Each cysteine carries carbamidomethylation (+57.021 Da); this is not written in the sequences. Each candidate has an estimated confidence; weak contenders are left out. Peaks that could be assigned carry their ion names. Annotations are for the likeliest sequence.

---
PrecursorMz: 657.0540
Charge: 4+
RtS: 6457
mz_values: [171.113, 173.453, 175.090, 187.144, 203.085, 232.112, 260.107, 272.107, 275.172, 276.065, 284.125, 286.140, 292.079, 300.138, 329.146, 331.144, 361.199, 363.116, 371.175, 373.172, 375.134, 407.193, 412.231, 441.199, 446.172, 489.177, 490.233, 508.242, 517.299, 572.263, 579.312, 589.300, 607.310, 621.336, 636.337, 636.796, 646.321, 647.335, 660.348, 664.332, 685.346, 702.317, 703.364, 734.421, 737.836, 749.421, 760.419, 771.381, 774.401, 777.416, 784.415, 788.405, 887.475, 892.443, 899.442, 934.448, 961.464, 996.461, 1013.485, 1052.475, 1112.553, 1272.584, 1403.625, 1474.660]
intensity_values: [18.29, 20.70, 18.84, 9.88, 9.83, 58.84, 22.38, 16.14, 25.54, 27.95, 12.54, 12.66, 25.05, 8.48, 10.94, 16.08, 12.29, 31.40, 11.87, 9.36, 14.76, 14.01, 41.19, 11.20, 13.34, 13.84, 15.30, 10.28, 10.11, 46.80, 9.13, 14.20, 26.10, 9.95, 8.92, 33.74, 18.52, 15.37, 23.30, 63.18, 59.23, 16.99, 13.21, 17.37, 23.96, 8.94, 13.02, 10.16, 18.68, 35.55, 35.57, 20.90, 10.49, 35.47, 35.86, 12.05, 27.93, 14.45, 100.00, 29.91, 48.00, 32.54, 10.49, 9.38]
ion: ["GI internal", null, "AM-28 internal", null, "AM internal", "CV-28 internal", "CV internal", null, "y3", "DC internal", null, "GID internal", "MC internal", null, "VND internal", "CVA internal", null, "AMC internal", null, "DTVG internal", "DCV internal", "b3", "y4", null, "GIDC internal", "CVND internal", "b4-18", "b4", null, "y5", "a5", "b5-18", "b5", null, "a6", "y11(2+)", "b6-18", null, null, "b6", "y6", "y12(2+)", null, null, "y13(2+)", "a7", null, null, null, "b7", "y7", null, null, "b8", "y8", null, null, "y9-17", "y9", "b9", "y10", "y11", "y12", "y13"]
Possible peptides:
* KYDTVGIDCVAMCVNDVLCHGAK, 99%
Modified residues: only the fixed ones | Mass error: +0.5 ppm | Protein match: Phosphoribosylformylglycinamidine cyclo-ligase (purM, Q8REV3) | Residues: 74-96 | Protein's organism: Fusobacterium nucleatum | Stretches of unproven order: K1-D3, G21-K23

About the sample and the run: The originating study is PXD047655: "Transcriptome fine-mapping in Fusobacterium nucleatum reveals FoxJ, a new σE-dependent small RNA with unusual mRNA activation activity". Sample species: Fusobacterium nucleatum subsp. nucleatum ATCC 23726. Recorded for this sample: strain: ATCC 23726; material: cells; genome: NZ_CP028109.1. The digesting enzyme was trypsin. Instrument used: Orbitrap Fusion. Fragmentation used: HCD.